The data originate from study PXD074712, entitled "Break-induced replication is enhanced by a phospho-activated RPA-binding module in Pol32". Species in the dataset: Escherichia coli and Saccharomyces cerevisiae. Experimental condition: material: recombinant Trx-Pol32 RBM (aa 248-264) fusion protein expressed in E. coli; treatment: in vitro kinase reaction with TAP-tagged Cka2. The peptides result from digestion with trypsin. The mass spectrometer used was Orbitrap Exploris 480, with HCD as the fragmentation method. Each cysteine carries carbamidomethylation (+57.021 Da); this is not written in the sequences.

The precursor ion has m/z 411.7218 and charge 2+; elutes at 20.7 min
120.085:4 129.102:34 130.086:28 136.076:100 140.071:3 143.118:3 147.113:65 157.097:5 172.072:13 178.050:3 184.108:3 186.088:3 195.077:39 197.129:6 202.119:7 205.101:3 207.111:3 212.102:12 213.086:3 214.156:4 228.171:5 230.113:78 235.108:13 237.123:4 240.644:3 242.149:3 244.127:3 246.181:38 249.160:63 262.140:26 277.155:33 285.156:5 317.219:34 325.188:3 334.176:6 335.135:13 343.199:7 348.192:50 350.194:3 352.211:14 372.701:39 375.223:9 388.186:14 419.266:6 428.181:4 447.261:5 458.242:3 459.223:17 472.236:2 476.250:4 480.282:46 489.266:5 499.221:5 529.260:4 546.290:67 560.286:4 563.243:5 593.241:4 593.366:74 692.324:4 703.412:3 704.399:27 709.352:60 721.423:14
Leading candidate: LYGNLDK (almost certain, 99%)
Mods: none
Formula: C37H59N9O12
Mass error: +0.9 ppm
Share of listed intensity explained: 46%
Bonds covered: 6 of 6
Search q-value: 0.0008
Source protein: Ferrienterobactin receptor (fepA, P05825)
Location: 213-219
Precursor neutral mass: 821.429 Da
Order taken from the database: none
Identified fragments: 129.102 is y1-18, 130.086 is y1-17, 136.076 is immonium Y, 147.113 is y1, 172.072 is int GN, 244.127 is y2-18, 249.160 is a2, 262.140 is y2, 277.155 is b2, 285.156 is int GNL, 334.176 is b3, 335.135 is int YGN, 375.223 is y3, 472.236 is y4-17, 489.266 is y4, 529.260 is y5-17, 546.290 is y5, 692.324 is y6-17, 709.352 is y6
Looks chimeric with: TQIYAVK (2+), giving 230.113 is b2, 246.181 is y2, 317.219 is y3, 343.199 is b3, 480.282 is y4, 593.366 is y5, 721.423 is y6